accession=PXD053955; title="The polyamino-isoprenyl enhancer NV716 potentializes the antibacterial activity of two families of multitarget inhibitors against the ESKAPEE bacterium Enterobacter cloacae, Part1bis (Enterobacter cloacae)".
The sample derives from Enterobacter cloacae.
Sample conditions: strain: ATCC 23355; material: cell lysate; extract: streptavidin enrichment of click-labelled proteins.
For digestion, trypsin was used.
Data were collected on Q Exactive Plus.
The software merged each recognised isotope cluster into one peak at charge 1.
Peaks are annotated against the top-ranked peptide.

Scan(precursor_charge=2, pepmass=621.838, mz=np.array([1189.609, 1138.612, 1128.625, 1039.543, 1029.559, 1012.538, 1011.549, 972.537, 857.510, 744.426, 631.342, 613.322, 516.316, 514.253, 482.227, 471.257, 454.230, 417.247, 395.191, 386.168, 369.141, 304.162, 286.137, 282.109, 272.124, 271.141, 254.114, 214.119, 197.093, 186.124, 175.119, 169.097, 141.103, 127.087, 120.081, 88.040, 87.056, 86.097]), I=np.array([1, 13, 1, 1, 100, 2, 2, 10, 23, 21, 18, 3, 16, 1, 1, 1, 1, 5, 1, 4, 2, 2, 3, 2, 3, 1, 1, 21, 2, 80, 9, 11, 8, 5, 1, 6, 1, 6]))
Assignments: imm. L/I at 86.10; a1 at 87.06; imm. D at 88.04; y1 at 175.12; a2 at 186.12; b2-NH3 at 197.09; b2 at 214.12; b3-NH3 at 254.11; b3 at 271.14; internal VGD at 272.12; y2 at 304.16; b4-NH3 at 369.14; b4 at 386.17; y3 at 417.25; b5-NH3 at 482.23; y4 at 516.32; prec-NH3 2+ at 613.32; y5 at 631.34; y6 at 744.43; y7 at 857.51; y8 at 972.54; y9-H2O at 1011.55; y9-NH3 at 1012.54; y9 at 1029.56; y10 at 1128.63
Best hit: NVGDLLDVIER (prob. 99%)
Formula: C53H91N15O19; Theoretical neutral mass: 1241.6616 Da; Bond coverage: 10 of 10; Observed mass: 1241.661 Da